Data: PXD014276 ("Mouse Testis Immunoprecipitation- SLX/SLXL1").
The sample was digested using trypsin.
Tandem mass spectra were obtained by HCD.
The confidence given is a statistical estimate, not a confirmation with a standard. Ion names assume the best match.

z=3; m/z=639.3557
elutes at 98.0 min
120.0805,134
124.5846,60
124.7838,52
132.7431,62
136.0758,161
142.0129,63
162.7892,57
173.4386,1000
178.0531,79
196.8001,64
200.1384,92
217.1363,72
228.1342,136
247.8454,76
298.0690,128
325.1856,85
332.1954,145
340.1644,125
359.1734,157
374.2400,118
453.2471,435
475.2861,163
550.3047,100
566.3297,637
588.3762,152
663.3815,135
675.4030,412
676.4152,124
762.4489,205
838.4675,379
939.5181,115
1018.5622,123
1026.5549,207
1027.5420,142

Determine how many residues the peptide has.
17 residues long.

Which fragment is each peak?
566.33	b(5)
453.25	b(4)
675.40	y(6)
838.47	y(7)
1026.55	y(9)
762.45	b(7)
475.29	y(4)
136.08	Y immonium
588.38	y(5)
332.20	b(6)²⁺
228.13	int. VQ
663.38	b(6)
340.16	b(3)
374.24	y(3)
939.52	y(8)
200.14	int. VQ-CO
325.19	int. PVQ

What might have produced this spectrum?
TTHLLPVQSTYSLTNIK
Certainty: 0.99

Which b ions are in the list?
b3, b4, b5, b6 and b7.

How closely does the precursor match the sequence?
Error +2.0 ppm vs. calculated m/z 639.3544.

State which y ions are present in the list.
y3, y4, y5, y6, y7, y8 and y9.

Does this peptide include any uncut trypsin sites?
Zero.